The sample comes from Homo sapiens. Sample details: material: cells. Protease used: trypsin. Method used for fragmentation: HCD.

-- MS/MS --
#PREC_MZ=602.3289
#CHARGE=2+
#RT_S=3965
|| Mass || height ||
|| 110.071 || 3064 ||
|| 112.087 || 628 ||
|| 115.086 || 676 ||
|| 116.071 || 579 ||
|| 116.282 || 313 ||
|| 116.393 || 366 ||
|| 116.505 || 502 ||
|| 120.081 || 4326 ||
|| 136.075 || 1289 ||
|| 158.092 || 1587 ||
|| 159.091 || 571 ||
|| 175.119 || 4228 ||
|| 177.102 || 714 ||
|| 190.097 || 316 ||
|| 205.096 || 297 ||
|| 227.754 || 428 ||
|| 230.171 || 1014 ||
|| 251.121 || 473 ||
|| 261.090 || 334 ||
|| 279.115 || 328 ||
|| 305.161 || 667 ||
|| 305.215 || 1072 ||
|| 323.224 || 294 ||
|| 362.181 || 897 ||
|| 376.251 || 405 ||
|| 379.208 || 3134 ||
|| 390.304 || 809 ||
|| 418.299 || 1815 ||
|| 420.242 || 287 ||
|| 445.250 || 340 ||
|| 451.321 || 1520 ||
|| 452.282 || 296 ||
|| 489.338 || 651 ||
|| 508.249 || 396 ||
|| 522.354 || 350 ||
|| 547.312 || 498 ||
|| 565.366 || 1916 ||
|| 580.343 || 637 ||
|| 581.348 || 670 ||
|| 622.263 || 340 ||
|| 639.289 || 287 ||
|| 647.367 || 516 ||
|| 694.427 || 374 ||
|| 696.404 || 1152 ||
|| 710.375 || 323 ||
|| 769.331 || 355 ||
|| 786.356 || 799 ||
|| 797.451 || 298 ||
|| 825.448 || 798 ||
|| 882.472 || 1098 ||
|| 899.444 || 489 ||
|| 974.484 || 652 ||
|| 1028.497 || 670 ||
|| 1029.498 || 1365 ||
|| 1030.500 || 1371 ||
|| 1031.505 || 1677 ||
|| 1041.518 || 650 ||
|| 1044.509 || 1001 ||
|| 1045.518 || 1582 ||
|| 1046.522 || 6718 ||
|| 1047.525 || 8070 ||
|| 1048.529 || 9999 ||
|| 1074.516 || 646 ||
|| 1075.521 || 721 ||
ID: (+304.21)-LFMEGFR 99%
Mods: a TMTpro tag on the N-terminus
Chemical formula: C50[13C]7H87N11[15N]2O13S
Calculated mass: 1202.6443 Da
Precursor mass error: -0.8 ppm
Intensity explained: 33%
Cleavages seen: 6 of 6
Stretches of unproven order: none
Explained peaks:
mz,ion
175.119,y1
379.208,y3
508.249,y4
639.289,y5
786.356,y6
418.299,b1
565.366,b2
696.404,b3
825.448,b4
882.472,b5
158.092,y1-17
305.161,y2-17
362.181,y3-17
622.263,y5-17
769.331,y6-17
390.304,a1
797.451,a4
112.087,R-17 immonium
120.081,F immonium
305.215,tag ion